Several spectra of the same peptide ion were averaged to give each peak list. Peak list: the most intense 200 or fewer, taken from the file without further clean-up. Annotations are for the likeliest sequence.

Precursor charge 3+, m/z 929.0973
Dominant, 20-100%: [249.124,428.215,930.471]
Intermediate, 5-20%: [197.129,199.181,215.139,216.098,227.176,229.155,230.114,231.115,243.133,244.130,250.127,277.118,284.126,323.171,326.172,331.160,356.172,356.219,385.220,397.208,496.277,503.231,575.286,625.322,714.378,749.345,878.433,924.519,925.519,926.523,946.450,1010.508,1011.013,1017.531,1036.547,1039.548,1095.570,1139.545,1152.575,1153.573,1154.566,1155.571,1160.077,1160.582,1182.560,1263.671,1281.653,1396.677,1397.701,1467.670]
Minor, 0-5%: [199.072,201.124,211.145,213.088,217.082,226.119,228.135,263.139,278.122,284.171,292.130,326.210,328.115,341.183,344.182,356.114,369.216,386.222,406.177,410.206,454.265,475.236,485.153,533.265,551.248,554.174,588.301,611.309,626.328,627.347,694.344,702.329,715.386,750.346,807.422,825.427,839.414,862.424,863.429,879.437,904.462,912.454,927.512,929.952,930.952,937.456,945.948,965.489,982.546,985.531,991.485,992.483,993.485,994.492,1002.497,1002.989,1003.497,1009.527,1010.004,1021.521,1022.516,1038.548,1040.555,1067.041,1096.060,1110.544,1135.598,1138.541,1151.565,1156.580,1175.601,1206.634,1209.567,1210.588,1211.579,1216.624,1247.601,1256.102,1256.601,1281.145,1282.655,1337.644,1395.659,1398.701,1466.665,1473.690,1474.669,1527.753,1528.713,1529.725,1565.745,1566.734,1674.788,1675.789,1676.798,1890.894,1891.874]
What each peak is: {"284.171": "y2 +HK", "385.220": "y3 +T", "627.347": "y5 +EI", "714.378": "y6 +S", "924.519": "y8 +PL", "1038.548": "y9 +N", "1153.573": "y10 +N(+0.98)", "1396.677": "y12 +DQ", "1674.788": "y14 +FM", "277.118": "b2 +EF", "1021.521": "y9-NH3", "1135.598": "y10-H2O", "406.177": "b3-H2O", "249.124": "a2", "250.127": "a2 isotope", "278.122": "b2 isotope", "386.222": "y3 isotope", "715.386": "y6 isotope", "1022.516": "y9-NH3 isotope", "1154.566": "y10 isotope", "1155.571": "y10 2nd isotope", "1156.580": "y10 3rd isotope", "1397.701": "y12 isotope", "1398.701": "y12 2nd isotope", "1675.789": "y14 isotope", "1676.798": "y14 2nd isotope"}
Peptide candidates: {"EFFGSSQLSQFMDQN(+0.98)NPLSEITHK": "toss-up, 50%", "EFFGSSQLSQFMDQNN(+0.98)PLSEITHK": "toss-up, 40%"}
Positional isomers that this scan does not fully resolve.

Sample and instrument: Sample from Escherichia coli. Fragmentation was done with HCD.